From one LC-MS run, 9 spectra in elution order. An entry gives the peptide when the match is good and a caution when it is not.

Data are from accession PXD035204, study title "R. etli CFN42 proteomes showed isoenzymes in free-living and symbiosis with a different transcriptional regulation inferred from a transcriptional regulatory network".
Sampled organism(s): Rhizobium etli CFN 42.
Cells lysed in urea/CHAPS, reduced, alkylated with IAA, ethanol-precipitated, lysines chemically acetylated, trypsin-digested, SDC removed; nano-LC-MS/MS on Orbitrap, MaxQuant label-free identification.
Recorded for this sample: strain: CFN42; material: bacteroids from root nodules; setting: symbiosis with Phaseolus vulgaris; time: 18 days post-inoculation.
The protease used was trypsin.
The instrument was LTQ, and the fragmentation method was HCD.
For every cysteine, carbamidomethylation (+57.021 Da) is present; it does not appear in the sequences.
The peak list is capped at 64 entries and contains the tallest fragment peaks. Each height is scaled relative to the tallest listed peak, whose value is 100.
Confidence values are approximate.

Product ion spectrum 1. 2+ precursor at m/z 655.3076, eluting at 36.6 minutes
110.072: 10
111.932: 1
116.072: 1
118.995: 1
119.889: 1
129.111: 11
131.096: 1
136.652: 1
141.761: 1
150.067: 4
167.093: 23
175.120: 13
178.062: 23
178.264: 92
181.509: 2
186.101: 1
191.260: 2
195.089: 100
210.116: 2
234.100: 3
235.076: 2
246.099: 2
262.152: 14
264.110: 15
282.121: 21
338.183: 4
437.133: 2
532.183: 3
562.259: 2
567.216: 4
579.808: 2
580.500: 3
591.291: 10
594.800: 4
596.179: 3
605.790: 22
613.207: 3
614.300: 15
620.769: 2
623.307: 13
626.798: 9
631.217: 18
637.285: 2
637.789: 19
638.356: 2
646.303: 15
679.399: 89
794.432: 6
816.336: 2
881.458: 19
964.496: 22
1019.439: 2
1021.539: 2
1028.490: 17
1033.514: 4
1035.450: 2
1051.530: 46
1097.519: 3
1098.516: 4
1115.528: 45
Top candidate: no peptide assigned
Neutral mass: 1308.601 Da

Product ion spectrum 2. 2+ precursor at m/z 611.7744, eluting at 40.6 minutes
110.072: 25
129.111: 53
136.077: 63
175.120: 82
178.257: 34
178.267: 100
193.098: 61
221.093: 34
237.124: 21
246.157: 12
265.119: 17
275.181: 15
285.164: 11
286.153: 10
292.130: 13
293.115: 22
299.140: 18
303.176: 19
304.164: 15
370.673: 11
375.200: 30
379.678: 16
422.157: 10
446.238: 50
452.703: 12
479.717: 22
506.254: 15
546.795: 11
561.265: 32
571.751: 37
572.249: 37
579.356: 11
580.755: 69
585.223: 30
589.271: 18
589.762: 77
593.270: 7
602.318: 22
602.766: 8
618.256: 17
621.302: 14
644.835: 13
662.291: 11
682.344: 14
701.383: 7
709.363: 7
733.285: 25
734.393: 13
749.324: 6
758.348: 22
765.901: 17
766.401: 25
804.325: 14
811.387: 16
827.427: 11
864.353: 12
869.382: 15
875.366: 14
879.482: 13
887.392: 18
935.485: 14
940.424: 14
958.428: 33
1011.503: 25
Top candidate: no confident match
Neutral mass: 1221.534 Da

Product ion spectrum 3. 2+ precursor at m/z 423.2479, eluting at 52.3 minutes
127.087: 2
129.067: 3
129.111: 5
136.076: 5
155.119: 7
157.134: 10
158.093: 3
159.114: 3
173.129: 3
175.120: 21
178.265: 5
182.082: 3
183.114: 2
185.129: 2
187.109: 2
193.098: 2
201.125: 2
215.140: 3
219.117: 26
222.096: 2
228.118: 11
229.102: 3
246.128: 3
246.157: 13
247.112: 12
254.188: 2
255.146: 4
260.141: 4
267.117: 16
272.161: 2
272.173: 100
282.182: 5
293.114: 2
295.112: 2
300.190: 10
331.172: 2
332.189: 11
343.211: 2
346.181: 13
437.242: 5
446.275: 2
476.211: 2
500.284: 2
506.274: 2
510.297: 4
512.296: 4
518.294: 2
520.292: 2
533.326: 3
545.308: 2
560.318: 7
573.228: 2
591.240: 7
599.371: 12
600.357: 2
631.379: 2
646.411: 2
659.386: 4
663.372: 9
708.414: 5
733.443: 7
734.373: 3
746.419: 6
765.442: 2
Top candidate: VSVNISAR
Estimated probability: 0.45
Next best: VSVNLSAR, 0.45
The sequence fits with Ile and with Leu.
Neutral mass: 844.481 Da
Fragment ions under the best match:
mz,ion
175.120,y1
246.157,y2
446.275,y4
560.318,y5
659.386,y6
746.419,y7
187.109,b2
158.093,y1-NH3
159.114,a2

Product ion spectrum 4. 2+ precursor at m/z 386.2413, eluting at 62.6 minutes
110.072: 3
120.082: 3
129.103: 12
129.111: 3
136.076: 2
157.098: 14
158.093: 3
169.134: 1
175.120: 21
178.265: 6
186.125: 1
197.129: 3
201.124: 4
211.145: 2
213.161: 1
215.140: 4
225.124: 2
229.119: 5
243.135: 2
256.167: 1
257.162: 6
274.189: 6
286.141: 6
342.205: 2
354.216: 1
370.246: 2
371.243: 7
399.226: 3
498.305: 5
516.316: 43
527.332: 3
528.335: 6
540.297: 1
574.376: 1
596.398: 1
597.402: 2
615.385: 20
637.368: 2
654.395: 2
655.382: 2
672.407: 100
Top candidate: VGVEIVR
Estimated probability: 0.85
Next best: none
PTMs: none; Calculated mass: 770.4650 Da; Matched intensity: 84%; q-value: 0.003; Neutral mass: 770.468 Da
Fragment ions:
mz,ion
175.120,y1
274.189,y2
516.316,y4
615.385,y5
672.407,y6
157.098,b2
256.167,b3
158.093,y1-NH3
257.162,y2-NH3
370.246,y3-NH3
498.305,y4-H2O
654.395,y6-H2O
655.382,y6-NH3
129.103,a2
201.124,internal VE-CO
213.161,internal IV
215.140,internal EI-CO
225.124,internal EI-H2O
229.119,internal VE
243.135,internal EI
286.141,internal GVE
342.205,internal VEI
399.226,internal GVEI

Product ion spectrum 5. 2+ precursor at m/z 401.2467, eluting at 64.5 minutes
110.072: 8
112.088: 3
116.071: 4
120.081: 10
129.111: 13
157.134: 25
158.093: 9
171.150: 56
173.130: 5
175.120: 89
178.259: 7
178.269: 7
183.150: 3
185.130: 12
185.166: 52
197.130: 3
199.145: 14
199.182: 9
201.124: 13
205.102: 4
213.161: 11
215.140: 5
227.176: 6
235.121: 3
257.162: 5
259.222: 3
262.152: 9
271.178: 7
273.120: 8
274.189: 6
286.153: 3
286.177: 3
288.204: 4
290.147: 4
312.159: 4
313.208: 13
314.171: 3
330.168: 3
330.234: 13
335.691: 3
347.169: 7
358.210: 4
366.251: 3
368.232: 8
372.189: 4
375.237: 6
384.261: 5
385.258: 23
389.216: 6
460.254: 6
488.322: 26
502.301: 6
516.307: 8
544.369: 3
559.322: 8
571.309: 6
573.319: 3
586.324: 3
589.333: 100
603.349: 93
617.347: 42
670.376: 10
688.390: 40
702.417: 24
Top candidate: VVDLTVR
Estimated probability: 0.95
Next best: none
PTMs: none; Calculated mass: 800.4756 Da; Matched intensity: 39%; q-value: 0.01; Neutral mass: 800.479 Da
Fragment ions:
mz,ion
175.120,y1
274.189,y2
375.237,y3
488.322,y4
603.349,y5
702.417,y6
199.145,b2
314.171,b3
158.093,y1-NH3
257.162,y2-NH3
358.210,y3-NH3
586.324,y5-NH3
171.150,a2
286.177,a3
312.159,internal DLT-H2O
330.168,internal DLT
112.088,Imm-R-NH3

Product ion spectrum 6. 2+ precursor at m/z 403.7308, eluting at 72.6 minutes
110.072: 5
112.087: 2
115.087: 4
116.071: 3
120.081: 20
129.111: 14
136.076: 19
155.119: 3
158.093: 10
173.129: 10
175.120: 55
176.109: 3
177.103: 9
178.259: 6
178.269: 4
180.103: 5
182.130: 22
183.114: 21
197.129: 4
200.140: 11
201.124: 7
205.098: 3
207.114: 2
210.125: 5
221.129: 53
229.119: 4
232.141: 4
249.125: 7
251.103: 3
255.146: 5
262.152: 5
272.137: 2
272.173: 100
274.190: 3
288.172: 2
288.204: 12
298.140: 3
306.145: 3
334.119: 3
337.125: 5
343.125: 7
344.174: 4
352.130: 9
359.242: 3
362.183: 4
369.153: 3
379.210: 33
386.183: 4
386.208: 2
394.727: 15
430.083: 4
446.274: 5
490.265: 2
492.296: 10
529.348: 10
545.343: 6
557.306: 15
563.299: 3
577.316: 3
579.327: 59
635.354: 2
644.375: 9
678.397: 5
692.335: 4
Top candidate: QVSLGFR
Estimated probability: 0.90
Next best: none
PTMs: none; Calculated mass: 805.4446 Da; Matched intensity: 34%; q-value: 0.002; Neutral mass: 805.447 Da
Fragment ions:
mz,ion
175.120,y1
379.210,y3
492.296,y4
579.327,y5
678.397,y6
158.093,y1-NH3
362.183,y3-NH3
210.125,b2-H2O
298.140,b3-NH3
200.140,a2
394.727,p-H2O++
112.087,Imm-R-NH3
120.081,Imm-F

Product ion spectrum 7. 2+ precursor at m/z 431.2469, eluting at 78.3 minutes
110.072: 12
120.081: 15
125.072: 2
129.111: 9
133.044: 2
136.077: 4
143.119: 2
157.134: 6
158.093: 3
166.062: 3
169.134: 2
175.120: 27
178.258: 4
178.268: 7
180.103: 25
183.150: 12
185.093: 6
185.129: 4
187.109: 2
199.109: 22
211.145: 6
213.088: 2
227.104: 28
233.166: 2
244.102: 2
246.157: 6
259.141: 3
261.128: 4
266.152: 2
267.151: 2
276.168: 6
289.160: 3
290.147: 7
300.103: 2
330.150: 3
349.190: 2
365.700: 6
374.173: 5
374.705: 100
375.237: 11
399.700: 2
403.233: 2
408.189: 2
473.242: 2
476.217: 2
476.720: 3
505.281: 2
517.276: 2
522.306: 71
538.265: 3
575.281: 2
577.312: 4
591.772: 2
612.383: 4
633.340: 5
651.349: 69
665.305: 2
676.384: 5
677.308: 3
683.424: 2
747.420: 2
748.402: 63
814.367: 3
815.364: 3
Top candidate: IPEFVTR
Estimated probability: 0.95
Next best: none
PTMs: none; Calculated mass: 860.4756 Da; Matched intensity: 72%; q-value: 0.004; Neutral mass: 860.479 Da
Fragment ions:
mz,ion
175.120,y1
276.168,y2
375.237,y3
522.306,y4
651.349,y5
748.402,y6
374.705,y6++
211.145,b2
158.093,y1-NH3
259.141,y2-NH3
505.281,y4-NH3
633.340,y5-H2O
365.700,y6-H2O++
183.150,a2
199.109,internal PE-CO
227.104,internal PE
374.173,internal PEF
473.242,internal PEFV
120.081,Imm-F

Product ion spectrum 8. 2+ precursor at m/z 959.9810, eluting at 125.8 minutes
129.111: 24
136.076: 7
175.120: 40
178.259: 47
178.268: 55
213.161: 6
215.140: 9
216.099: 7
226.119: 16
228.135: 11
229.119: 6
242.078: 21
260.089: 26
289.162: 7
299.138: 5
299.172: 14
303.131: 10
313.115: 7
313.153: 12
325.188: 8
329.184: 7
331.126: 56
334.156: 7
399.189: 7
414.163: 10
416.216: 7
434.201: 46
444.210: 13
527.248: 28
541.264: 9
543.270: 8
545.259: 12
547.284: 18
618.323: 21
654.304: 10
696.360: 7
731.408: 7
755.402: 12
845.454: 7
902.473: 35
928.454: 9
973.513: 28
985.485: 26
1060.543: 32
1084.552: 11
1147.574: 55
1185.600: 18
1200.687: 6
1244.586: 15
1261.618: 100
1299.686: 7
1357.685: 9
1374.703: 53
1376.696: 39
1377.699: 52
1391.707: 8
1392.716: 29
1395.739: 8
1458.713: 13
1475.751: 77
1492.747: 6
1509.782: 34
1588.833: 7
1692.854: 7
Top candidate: unassigned
Neutral mass: 1917.947 Da

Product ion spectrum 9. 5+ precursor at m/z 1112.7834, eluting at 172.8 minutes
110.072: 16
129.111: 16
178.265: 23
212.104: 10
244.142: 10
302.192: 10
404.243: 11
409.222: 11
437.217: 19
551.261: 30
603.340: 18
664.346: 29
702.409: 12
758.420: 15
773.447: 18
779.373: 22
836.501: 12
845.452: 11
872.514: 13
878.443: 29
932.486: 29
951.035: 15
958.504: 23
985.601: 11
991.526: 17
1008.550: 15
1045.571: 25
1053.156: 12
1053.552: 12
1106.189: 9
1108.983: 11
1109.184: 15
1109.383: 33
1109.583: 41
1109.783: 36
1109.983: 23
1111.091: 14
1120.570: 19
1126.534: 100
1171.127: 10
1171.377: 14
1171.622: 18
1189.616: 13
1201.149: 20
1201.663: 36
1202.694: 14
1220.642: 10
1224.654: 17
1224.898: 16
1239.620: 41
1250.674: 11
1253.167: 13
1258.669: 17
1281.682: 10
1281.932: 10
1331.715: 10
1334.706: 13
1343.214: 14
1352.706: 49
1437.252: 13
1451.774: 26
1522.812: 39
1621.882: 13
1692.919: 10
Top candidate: no reliable match
Neutral mass: 5558.881 Da